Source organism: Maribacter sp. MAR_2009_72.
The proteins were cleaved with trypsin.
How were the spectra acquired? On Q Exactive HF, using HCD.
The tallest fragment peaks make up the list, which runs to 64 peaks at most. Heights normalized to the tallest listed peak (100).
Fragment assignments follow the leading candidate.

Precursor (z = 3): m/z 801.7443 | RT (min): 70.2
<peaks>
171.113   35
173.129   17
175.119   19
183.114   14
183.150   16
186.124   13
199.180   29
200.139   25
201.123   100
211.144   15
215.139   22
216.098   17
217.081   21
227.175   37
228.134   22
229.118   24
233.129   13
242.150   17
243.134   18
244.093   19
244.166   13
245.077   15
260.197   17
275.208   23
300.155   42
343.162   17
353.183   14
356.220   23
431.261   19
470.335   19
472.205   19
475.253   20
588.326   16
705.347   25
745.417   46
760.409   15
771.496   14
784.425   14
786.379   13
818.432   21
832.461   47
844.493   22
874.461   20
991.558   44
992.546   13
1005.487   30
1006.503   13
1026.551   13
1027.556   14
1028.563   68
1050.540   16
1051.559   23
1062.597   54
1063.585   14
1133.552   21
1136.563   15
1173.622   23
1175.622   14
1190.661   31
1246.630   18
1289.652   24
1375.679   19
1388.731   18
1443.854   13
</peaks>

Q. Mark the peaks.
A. 275.208 = y2 | 705.347 = y6 | 818.432 = y7 | 1028.563 = y9 | 1175.622 = y10 | 588.326 = y10++ | 1289.652 = y11 | 1388.731 = y12 | 229.118 = b2 | 343.162 = b3 | 472.205 = b4 | 201.123 = a2 | 300.155 = internal IAD

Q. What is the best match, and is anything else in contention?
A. DINEVQNTTVNFPIIADEDKK
How sure: 90%

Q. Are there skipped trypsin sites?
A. Yes: after K20 (1 in all).

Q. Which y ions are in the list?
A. y2, y6, y7, y9, y10, y11 and y12.

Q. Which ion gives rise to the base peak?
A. The signal at m/z 201.123 is annotated a2: the first 2 residues (DI), charge 1+, minus CO.

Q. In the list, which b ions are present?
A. b2, b3 and b4.